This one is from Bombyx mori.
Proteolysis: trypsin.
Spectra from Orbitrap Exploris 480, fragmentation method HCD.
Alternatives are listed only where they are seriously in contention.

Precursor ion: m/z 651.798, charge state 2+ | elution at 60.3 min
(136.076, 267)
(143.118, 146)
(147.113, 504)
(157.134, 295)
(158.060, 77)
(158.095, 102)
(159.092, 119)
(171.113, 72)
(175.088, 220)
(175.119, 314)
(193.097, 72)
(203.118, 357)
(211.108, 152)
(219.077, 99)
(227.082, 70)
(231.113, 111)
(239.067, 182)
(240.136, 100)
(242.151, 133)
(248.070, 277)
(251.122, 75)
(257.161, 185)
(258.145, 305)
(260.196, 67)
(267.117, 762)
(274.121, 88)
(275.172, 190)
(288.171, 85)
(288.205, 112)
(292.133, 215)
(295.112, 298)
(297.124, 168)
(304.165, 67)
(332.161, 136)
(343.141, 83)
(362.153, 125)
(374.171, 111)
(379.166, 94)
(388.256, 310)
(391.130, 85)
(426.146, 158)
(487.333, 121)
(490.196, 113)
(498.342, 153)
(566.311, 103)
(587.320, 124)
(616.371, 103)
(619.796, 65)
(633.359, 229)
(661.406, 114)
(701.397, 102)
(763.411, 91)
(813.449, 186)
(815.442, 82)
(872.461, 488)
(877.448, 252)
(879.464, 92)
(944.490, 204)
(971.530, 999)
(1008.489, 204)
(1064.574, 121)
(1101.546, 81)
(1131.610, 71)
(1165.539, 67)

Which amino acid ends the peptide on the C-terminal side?
It is lysine (K).

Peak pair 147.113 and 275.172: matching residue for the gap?
The step is 128.059; glutamine (Q) has residue mass 128.059 and matches it.

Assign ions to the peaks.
{"y1": 147.113, "b2-CH4SO": 231.113, "y2-H2O": 257.161, "y2-NH3": 258.145, "a2": 267.117, "y2": 275.172, "b2": 295.112, "b3-CH4SO": 362.153, "y3": 388.256, "int. NM[Oxidation]E": 391.130, "int. NM[Oxidation]EV": 490.196, "y5": 616.371, "p-CH4SO 2+": 619.796, "y6": 763.411, "y7-CH4SO": 813.449, "y7": 877.448, "y8-CH4SO": 944.490, "y8": 1008.489}

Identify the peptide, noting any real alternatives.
{"M[Oxidation]FMNM[Oxidation]EVLQK": "very strong"}

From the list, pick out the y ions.
y1, y2, y3, y5, y6, y7 and y8.

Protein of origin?
Sex-specific storage-protein 2 (SP2, P20613), residues 169 to 178 (not unique: other genes encoding it, 1).

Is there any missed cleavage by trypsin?
Count: 0.

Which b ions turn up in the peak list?
b2.